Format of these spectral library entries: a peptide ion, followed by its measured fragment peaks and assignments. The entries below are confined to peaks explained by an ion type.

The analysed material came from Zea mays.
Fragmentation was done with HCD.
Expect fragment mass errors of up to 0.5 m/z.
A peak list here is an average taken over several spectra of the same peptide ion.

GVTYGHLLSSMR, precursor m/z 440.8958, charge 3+
mz[157.11]=171 "b2"
mz[175.17]=301 "y1"
mz[289.17]=96 "y2-NH3"
mz[306.18]=67 "y2"
mz[308.22]=221 "b6++"
mz[375.27]=53 "y3-H2O"
mz[393.21]=110 "y3"
mz[422.35]=277 "y7++"
mz[450.76]=228 "y8++"
mz[463.27]=48 "y4-NH3"
mz[480.30]=560 "y4"
mz[481.26]=91 "y4 isotope"
mz[532.44]=123 "y9++"
mz[575.40]=65 "y5-H2O"
mz[582.96]=123 "y10++"
mz[593.42]=988 "y5"
mz[594.47]=169 "y5 isotope"
mz[597.38]=82 "b6-H2O"
mz[689.47]=54 "y6-NH3"
mz[706.52]=999 "y6"
mz[707.51]=217 "y6 isotope"
mz[843.54]=103 "y7"
mz[900.54]=448 "y8"
mz[901.52]=115 "y8 isotope"
ID confidence: 99%

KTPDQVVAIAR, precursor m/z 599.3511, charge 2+
mz[359.12]=177 "y3"
mz[529.29]=357 "y5"
mz[530.29]=107 "y5 isotope"
mz[628.37]=241 "y6"
mz[968.49]=999 "y9"
mz[969.47]=597 "y9 isotope"
mz[1069.55]=145 "y10"
ID confidence: 99%

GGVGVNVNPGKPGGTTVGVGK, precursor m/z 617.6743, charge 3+
mz[147.15]=57 "y1"
mz[186.18]=270 "a3 or y2-H2O"
mz[204.19]=167 "y2"
mz[214.18]=244 "b3"
mz[271.19]=335 "b4"
mz[342.27]=223 "y4-H2O or a5"
mz[360.27]=147 "y4"
mz[370.29]=129 "b5"
mz[437.04]=148 "y10++"
mz[459.38]=70 "y5"
mz[467.28]=119 "b6-NH3"
mz[578.12]=417 "y13++"
mz[583.25]=60 "b7"
mz[611.99]=82 "precursor-H2O+++"
mz[634.83]=244 "y14++"
mz[684.62]=126 "y15++"
mz[718.47]=58 "y8"
mz[741.69]=376 "y16++"
mz[775.55]=91 "y9"
mz[791.30]=123 "y17++"
mz[819.73]=409 "y18++"
mz[854.52]=70 "y10-H2O"
mz[872.54]=999 "y10"
mz[873.57]=388 "y10 isotope"
mz[1057.63]=62 "y12"
mz[1154.69]=333 "y13"
mz[1155.73]=172 "y13 isotope"
mz[1268.78]=80 "y14"
ID confidence: 99%

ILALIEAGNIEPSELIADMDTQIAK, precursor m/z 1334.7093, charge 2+
mz[199.23]=179 "a2"
mz[227.18]=471 "b2"
mz[298.26]=999 "b3"
mz[314.24]=160 "y3-NH3"
mz[331.28]=115 "y3"
mz[383.41]=245 "a4"
mz[411.32]=519 "b4"
mz[412.25]=130 "b4 isotope"
mz[441.30]=112 "y4-H2O"
mz[496.40]=138 "a5"
mz[524.33]=145 "b5"
mz[560.49]=212 "y5"
mz[653.46]=146 "b6"
mz[675.55]=129 "y6"
mz[806.58]=244 "y7"
mz[895.55]=132 "b9"
mz[921.61]=138 "y8"
mz[992.64]=337 "y9"
mz[1008.67]=200 "b10"
mz[1105.64]=124 "y10"
mz[1201.68]=150 "y11-NH3"
mz[1531.87]=556 "y14"
mz[1532.93]=407 "y14 isotope"
mz[1660.84]=210 "y15"
mz[1661.90]=161 "y15 isotope"
ID confidence: 99%